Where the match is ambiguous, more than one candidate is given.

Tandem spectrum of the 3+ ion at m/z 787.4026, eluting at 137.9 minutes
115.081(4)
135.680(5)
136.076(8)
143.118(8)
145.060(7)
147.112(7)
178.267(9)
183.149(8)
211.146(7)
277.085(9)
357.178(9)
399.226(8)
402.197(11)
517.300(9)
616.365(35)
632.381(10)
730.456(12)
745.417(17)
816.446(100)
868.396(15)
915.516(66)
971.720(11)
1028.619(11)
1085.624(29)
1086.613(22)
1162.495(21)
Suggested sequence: ATNEWVNM(ox)LEAGIVDPTKVTR (55%) or ATNEW(ox)VNMLEAGIVDPTKVTR (5%) or other (40%)
The fragments leave the site open.
Observed mass: 2359.186 Da
Explained peaks (top candidate):
y7	816.446
y8	915.516
y9	1028.619
y10	1085.624

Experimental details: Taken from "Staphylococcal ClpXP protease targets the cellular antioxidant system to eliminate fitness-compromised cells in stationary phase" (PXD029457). This sample is of Staphylococcus aureus origin. For digestion, trypsin was used. Instrument for these spectra: Orbitrap Fusion Lumos.